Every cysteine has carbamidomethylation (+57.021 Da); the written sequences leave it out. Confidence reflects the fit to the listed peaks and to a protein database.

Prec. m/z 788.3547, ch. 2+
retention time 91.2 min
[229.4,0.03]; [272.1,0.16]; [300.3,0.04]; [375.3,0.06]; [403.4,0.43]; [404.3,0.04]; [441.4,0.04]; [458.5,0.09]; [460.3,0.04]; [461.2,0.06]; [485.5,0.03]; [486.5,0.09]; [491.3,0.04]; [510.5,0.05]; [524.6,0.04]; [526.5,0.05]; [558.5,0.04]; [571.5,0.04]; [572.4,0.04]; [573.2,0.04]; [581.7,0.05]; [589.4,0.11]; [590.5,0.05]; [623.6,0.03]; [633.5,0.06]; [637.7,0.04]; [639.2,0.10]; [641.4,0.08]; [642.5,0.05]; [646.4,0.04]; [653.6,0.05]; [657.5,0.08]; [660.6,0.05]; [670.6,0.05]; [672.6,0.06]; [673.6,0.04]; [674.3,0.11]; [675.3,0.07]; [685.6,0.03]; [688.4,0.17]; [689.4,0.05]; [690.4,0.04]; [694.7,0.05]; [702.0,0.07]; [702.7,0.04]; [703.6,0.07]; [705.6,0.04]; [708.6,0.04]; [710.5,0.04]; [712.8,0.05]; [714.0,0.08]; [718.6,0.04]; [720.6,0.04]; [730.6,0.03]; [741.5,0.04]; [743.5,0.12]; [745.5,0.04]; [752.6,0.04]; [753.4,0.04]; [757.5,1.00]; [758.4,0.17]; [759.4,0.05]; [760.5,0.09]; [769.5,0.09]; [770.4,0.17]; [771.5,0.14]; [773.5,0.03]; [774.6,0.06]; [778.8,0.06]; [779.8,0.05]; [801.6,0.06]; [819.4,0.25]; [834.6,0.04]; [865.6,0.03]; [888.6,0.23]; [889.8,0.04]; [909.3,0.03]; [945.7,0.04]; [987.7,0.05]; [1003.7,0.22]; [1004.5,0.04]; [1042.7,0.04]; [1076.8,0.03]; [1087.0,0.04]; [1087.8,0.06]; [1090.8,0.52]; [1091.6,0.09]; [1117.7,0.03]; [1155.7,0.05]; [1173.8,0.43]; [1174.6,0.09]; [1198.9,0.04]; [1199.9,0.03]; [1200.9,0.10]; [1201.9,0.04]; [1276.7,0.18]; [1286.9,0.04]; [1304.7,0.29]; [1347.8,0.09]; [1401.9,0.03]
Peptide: VEAWSDMPAWMPR (prob. 0.99)
PTMs: none
Theoretical neutral mass: 1574.7010 Da
Precursor error: -3.9 ppm
Backbone bonds with an ion: 10 of 12
From protein: NAD dependent epimerase/dehydratase family (MXAN_0533, Q1DEX1)
Precursor neutral mass: 1574.695 Da
Residues the ladder does not order: V1-E2, P8-A9
Peak annotations: 229.4 -> b2, 272.1 -> y2 or a3, 300.3 -> b3, 403.4 -> y3, 404.3 -> y3 isotope, 458.5 -> a4, 486.5 -> b4, 571.5 -> y4-H2O, 589.4 -> y4, 590.5 -> y4 isotope, 639.2 -> y10(2+), 670.6 -> b6-H2O, 674.3 -> y11(2+), 688.4 -> b6, 689.4 -> b6 isotope, 757.5 -> y6, 758.4 -> y6 isotope, 801.6 -> b7-H2O, 819.4 -> b7, 888.6 -> y7, 889.8 -> y7 isotope, 987.7 -> b9, 1003.7 -> y8, 1090.8 -> y9, 1155.7 -> b10-H2O, 1173.8 -> b10, 1276.7 -> y10, 1304.7 -> b11, 1347.8 -> y11, 1401.9 -> b12

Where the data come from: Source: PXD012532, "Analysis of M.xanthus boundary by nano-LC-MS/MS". This sample is of Myxococcus xanthus DK 1622 origin. Sample details: strain: DK1622; material: colony cells from interaction zone; medium: CTT agar (1.5%); pairing: wild type with wild type (non-boundary); genotype: wild type. The proteins underwent trypsin digestion. Which instrument and fragmentation? LTQ Orbitrap Velos and CID. Fragments were measured at unit resolution, so match them within 0.5 m/z.